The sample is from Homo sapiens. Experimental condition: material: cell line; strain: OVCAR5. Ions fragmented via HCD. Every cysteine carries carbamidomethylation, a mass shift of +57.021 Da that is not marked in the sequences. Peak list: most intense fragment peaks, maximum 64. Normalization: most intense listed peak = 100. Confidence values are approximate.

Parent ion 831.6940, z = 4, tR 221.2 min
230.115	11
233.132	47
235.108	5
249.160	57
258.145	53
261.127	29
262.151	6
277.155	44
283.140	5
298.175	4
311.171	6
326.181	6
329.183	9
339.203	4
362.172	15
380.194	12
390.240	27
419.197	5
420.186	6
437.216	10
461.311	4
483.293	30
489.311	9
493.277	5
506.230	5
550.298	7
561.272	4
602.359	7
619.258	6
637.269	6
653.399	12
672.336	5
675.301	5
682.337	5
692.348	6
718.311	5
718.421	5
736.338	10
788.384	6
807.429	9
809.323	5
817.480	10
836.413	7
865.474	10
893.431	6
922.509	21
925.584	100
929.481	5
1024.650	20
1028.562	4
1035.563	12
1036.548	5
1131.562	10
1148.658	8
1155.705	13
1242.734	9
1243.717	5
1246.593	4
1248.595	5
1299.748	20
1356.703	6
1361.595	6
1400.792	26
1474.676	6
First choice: YIIVTQVGPGPQILDDPCAHLLGPDGLPKPAA with an M+1 precursor, highly likely, 85%
Elemental formula: C151H240N38O44S; Calculated monoisotopic mass: 3321.7431 Da; Matched intensity: 43%; Protein match: Diphosphomevalonate decarboxylase (MVD, P53602); Residues: 369-400; Observed mass: 3322.747 Da (M+1 peak)
Annotated peaks:
249.160 → a2
258.145 → y3
277.155 → b2
283.140 → int. GPQ
311.171 → int. VGPG
329.183 → int. VTQ
339.203 → int. PQI
380.194 → int. PGPQ
390.240 → b3
461.311 → a4
483.293 → y5
489.311 → b4
493.277 → int. PGPQI
653.399 → y7
682.337 → int. PQILDD
718.421 → b6
807.429 → y16²⁺
817.480 → b7
865.474 → y9
922.509 → y10
1028.562 → b10
1035.563 → y11
1148.658 → y12